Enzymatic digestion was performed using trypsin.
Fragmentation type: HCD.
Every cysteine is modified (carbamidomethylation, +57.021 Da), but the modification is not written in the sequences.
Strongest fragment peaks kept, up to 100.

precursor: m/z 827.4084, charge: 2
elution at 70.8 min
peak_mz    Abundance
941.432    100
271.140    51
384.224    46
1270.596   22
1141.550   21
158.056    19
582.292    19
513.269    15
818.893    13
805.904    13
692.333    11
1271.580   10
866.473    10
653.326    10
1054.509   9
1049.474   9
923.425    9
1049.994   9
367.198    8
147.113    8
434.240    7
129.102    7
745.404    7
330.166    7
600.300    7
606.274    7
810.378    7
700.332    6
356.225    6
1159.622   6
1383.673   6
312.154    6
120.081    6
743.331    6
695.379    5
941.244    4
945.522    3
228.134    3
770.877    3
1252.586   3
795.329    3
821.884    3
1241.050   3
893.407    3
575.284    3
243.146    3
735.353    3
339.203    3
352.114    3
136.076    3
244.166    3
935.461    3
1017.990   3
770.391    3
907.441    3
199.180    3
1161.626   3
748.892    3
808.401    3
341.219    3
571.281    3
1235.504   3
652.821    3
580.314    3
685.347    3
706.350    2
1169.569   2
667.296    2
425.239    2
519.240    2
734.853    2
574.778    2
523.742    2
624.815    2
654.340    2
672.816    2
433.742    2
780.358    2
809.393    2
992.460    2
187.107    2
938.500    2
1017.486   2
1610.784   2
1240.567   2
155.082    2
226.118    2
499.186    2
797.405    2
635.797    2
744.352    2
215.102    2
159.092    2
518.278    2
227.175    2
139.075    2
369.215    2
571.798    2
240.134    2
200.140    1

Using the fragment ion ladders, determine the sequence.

The precursor appears at m/z 827.4084 with charge 2+; its neutral mass is 1652.802 Da.

y-ion series, C-terminus onward, starting at 19.018 (water plus a proton):
y1 147.113: +128.095 = K
y? 519.240: +372.127 = unidentified residues
y? 606.274: +87.034 = S
y? 743.331: +137.057 = H
y? 941.432: +198.101 = a gap that may be P + T (this step gives no order)
y? 1054.509: +113.077 = L/I
y? 1141.550: +87.041 = S
y? 1270.596: +129.046 = E
y? 1383.673: +113.077 = L/I
Remainder from the last y ion to MH+: 270.14 = a gap that may be N + R (this step gives no order)

We read the b series from the N-terminus, starting from a proton (1.007):
b1 158.056: +157.049 = N with the terminal +43.01
b2 271.140: +113.084 = L/I
b3 384.224: +113.084 = L/I
b4 513.269: +129.045 = E
b5 600.300: +87.031 = S

The steps fix (carb)-NLLESL<198.101>HS<372.127>K, where a mass stands for residues that they leave open. I and L are not distinguished.

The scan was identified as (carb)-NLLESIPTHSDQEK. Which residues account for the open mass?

The gap of 198.101 is PT, calculated 198.100.
The gap of 372.127 is DQE, calculated 372.128.
The peptide's calculated mass is 1652.801 Da.

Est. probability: 99%
Assignments:
m/z 129.102: y1-18
m/z 147.113: y1
m/z 158.056: b1
m/z 199.180: LL-28 internal
m/z 227.175: LL internal
m/z 243.146: a2
m/z 271.140: b2
m/z 312.154: LES-18 internal
m/z 330.166: LES internal
m/z 356.225: a3
m/z 367.198: b3-17
m/z 384.224: b3
m/z 513.269: b4
m/z 519.240: y4
m/z 571.281: y10^2+
m/z 582.292: b5-18
m/z 600.300: b5
m/z 606.274: y5
m/z 635.797: y11^2+
m/z 695.379: b6-18
m/z 743.331: y6
m/z 748.892: y13^2+
m/z 818.893: p-17^2+
m/z 923.425: y8-18
m/z 941.432: y8
m/z 1054.509: y9
m/z 1141.550: y10
m/z 1252.586: y11-18
m/z 1270.596: y11
m/z 1383.673: y12